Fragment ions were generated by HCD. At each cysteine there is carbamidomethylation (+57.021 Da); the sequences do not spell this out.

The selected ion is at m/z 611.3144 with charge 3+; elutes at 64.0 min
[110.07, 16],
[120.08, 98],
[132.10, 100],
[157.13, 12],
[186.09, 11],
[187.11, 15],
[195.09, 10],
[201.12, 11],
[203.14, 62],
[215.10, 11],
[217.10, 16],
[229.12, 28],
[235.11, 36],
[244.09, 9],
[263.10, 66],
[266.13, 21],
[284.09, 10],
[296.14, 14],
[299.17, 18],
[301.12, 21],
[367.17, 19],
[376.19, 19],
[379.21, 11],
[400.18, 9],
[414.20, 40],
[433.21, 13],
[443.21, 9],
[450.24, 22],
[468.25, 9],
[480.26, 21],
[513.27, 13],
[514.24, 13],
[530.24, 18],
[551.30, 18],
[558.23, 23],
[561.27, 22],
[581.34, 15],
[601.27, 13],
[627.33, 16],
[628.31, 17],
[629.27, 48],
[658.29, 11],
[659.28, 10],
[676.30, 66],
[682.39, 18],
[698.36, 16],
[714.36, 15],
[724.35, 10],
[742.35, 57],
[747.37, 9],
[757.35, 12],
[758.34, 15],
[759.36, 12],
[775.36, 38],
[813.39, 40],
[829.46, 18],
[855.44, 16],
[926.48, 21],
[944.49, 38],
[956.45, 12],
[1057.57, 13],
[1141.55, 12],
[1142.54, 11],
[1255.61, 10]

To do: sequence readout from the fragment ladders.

The 3+ precursor ion, m/z 611.3144, has neutral mass 1830.921 Da.

We read the y series from the C-terminus, starting from water plus a proton (19.018):
y1 132.10: +113.08 = L/I
y2 203.14: +71.04 = A
y? 581.34: +378.20 = a gap, left open
y? 682.39: +101.05 = T
y? 829.46: +147.07 = F
y? 944.49: +115.03 = D
y? 1057.57: +113.08 = L/I
Gap from the last y ion to MH+: 774.36 = a gap, left open

Stepping through the b ions from the N-terminus, beginning from a proton (1.007):
b2 263.10: +262.09 = a gap that could be D + F, or M + M
b3 376.19: +113.09 = L/I
b4 433.21: +57.02 = G
b5 561.27: +128.06 = Q
b6 676.30: +115.03 = D
b7 775.36: +99.06 = V

Combined: [262.09]LGQDVLDFT[378.20]AL. These steps give only the mass of each gap. L = Leu or Ile.

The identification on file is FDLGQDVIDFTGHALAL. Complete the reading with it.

262.09 = FD (calculated 262.095)
378.20 = GHAL (calculated 378.202)
Its calculated mass is 1830.915 Da, and the precursor gives 1830.921.

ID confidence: firm, 99%
Ions assigned: 110.07: immonium H | 120.08: immonium F | 132.10: y(1) | 186.09: int(GQ) | 187.11: int(DV-CO) | 195.09: int(GH) | 201.12: int(DL-CO) | 203.14: y(2) | 215.10: int(DV) | 229.12: int(DL) | 235.11: a(2) | 244.09: int(QD) | 263.10: b(2) | 266.13: int(GHA) | 296.14: int(TGH) | 299.17: int(LGQ) | 301.12: int(GQD) | 367.17: int(TGHA) | 376.19: b(3) | 379.21: int(GHAL) | 400.18: int(GQDV) | 414.20: int(DLGQ) | 433.21: b(4) | 443.21: int(FTGH) | 561.27: b(5) | 581.34: y(6) | 627.33: y(12)-H2O++ | 658.29: b(6)-H2O | 676.30: b(6) | 682.39: y(7) | 747.37: a(7) | 757.35: b(7)-H2O | 758.34: b(7)-NH3 | 775.36: b(7) | 829.46: y(8) | 926.48: y(9)-H2O | 944.49: y(9) | 1057.57: y(10)